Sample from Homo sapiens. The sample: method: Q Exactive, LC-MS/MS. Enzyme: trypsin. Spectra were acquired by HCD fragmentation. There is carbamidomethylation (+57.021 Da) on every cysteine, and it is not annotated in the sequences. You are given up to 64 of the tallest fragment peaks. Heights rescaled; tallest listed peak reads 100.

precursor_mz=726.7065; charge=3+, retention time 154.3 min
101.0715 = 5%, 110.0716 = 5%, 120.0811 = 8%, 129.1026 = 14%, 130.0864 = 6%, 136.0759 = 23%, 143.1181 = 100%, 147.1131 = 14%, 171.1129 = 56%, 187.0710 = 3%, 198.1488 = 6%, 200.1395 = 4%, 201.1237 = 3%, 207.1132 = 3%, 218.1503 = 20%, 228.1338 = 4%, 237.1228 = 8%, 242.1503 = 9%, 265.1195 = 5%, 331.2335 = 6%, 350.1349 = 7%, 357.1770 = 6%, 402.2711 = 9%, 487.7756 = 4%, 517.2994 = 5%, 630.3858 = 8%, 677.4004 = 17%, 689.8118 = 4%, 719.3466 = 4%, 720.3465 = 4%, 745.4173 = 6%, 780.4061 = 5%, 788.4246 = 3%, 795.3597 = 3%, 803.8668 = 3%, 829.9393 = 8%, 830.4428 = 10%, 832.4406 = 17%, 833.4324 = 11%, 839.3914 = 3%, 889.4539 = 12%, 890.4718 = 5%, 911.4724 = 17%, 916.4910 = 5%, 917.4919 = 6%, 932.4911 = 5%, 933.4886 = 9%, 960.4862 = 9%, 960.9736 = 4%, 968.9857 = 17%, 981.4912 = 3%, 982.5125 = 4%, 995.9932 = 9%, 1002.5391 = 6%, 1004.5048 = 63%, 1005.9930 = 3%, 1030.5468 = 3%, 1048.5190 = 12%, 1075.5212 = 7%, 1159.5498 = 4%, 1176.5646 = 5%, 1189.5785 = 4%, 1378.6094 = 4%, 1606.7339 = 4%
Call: AVADYVRNIQDTSDLDAIAK (near certain, 99%)
Calculated monoisotopic mass: 2177.0964 Da
Mass error: +0.6 ppm
Matched intensity: 75%
Cleavages seen: 17 of 19
Species: Homo sapiens
Precursor neutral mass: 2177.098 Da
Order not fixed by the main ion series: A1-V2, R7-N8
Fragment assignments:
101.0715 = 5% = Q immonium, 110.0716 = 5% = ?, 120.0811 = 8% = ?, 129.1026 = 14% = y1-H2O+, 130.0864 = 6% = y1-NH3+, 136.0759 = 23% = Y immonium, 143.1181 = 100% = a2+, 147.1131 = 14% = y1+, 171.1129 = 56% = b2+, 187.0710 = 3% = int(AD), 198.1488 = 6% = ?, 200.1395 = 4% = y2-H2O+, 201.1237 = 3% = y2-NH3+, 207.1132 = 3% = ?, 218.1503 = 20% = y2+, 228.1338 = 4% = int(NI), 237.1228 = 8% = ?, 242.1503 = 9% = b3+, 265.1195 = 5% = ?, 331.2335 = 6% = y3+, 350.1349 = 7% = int(ADY), 357.1770 = 6% = b4+, 402.2711 = 9% = y4+, 487.7756 = 4% = ?, 517.2994 = 5% = y5+, 630.3858 = 8% = y6+, 677.4004 = 17% = ?, 689.8118 = 4% = ?, 719.3466 = 4% = ?, 720.3465 = 4% = ?, 745.4173 = 6% = y7+, 780.4061 = 5% = y14++, 788.4246 = 3% = ?, 795.3597 = 3% = ?, 803.8668 = 3% = ?, 829.9393 = 8% = y15++, 830.4428 = 10% = y15++ isotope, 832.4406 = 17% = y8+, 833.4324 = 11% = ?, 839.3914 = 3% = ?, 889.4539 = 12% = b8+, 890.4718 = 5% = ?, 911.4724 = 17% = y16++, 916.4910 = 5% = ?, 917.4919 = 6% = ?, 932.4911 = 5% = ?, 933.4886 = 9% = y9+, 960.4862 = 9% = ?, 960.9736 = 4% = ?, 968.9857 = 17% = y17++, 981.4912 = 3% = ?, 982.5125 = 4% = ?, 995.9932 = 9% = y18-NH3++, 1002.5391 = 6% = b9+, 1004.5048 = 63% = y18++, 1005.9930 = 3% = ?, 1030.5468 = 3% = ?, 1048.5190 = 12% = y10+, 1075.5212 = 7% = ?, 1159.5498 = 4% = y11-NH3+, 1176.5646 = 5% = ?, 1189.5785 = 4% = ?, 1378.6094 = 4% = ?, 1606.7339 = 4% = ?